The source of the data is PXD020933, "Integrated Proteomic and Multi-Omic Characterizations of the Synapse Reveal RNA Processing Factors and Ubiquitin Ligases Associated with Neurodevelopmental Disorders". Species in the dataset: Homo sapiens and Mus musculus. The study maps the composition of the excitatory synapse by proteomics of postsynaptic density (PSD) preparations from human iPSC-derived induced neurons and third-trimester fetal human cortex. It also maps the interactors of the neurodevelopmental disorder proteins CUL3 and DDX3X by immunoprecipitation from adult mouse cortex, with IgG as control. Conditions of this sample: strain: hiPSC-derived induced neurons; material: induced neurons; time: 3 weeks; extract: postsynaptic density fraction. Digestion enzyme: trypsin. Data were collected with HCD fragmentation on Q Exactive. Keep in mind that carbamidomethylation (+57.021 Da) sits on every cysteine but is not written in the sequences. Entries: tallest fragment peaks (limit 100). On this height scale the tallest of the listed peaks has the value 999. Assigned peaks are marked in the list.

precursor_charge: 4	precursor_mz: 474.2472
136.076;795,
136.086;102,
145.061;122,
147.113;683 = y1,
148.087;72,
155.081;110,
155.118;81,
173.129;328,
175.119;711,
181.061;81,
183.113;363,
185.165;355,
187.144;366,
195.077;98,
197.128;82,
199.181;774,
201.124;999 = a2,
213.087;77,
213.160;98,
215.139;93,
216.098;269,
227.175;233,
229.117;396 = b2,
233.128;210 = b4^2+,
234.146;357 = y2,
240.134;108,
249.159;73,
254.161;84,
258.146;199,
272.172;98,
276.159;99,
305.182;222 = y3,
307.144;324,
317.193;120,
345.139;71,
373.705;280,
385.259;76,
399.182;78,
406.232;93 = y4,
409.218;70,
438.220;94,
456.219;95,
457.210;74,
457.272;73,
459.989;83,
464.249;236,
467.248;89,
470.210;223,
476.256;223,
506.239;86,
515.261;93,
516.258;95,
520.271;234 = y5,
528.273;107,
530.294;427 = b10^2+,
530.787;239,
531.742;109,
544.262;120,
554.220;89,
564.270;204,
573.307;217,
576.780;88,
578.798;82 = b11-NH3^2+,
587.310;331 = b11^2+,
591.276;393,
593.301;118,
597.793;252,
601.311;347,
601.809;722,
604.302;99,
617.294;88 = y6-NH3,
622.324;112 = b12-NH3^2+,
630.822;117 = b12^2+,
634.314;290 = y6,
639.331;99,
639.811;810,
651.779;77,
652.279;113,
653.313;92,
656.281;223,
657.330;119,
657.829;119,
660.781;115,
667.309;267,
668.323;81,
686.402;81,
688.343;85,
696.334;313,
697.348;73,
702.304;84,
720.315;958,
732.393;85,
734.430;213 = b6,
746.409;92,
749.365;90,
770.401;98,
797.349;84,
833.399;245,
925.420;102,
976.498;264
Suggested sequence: DLVHRLPGGNNSNNTASK 0.90
Modifications: none | Formula: C77H128N28O28 | Calculated monoisotopic mass: 1892.9453 Da | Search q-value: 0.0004 | Protein match: Catenin delta-2 (CTNND2, Q9UQB3) | Protein positions: 936-953 | Precursor neutral mass: 1892.960 Da | Order not shown by the fragments: D1-L2, V3-H4, R5-L6, P7-N10